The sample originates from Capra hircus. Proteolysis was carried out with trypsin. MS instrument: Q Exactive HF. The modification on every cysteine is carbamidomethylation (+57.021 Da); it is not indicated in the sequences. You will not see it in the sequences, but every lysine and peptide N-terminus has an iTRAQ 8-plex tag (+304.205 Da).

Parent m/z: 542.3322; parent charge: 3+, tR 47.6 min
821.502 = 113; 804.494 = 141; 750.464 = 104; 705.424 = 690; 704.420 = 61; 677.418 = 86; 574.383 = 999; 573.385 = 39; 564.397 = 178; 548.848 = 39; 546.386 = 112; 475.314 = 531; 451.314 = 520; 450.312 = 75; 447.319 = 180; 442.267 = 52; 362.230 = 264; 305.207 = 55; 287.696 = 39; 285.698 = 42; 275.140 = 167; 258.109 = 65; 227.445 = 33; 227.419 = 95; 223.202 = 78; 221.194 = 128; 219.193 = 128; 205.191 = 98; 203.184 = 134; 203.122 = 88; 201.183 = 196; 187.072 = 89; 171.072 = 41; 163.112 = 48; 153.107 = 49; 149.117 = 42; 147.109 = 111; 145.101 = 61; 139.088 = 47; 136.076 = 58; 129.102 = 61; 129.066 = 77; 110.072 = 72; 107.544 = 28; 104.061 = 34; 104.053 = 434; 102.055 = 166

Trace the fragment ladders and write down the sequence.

The precursor has m/z 542.3322 and charge 3+, which gives a neutral mass of 1623.975 Da.

y series from the C-terminal end, starting value H2O + H+ (19.018):
y1 451.314: +432.296 = K(+304.21)
y2 564.397: +113.083 = L/I
y ion 750.464: +186.067 = a gap consistent with W, or A + D, or E + G
y ion 821.502: +71.038 = A
Step from the final y ion to the whole peptide (MH+): 803.48 = a gap of unknown composition

b-ion series, N-terminus onward, starting at 1.007 (a proton):
b1 362.230: +361.223 = G with the terminal +304.21
b2 475.314: +113.084 = L/I
b3 574.383: +99.069 = V
b4 705.424: +131.041 = M
b5 804.494: +99.070 = V

Reading, N- to C-terminus: GLVMVA{186.067}LK (unresolved stretches are given as masses). Mass does not tell L from I, so L stands for either.

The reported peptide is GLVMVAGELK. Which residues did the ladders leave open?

The gap of 186.067 is GE, calculated 186.064.
Whole peptide: calculated 1623.984 Da, measured 1623.975.

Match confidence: 0.99
Ion assignments:
* 102.055 = imm(E)
* 104.053 = imm(M)
* 129.066 = AG internal
* 187.072 = GE internal
* 258.109 = AGE internal
* 362.230 = b1
* 447.319 = a2
* 451.314 = y1
* 475.314 = b2
* 546.386 = a3
* 564.397 = y2
* 574.383 = b3
* 705.424 = b4
* 750.464 = y4
* 804.494 = b5
* 821.502 = y5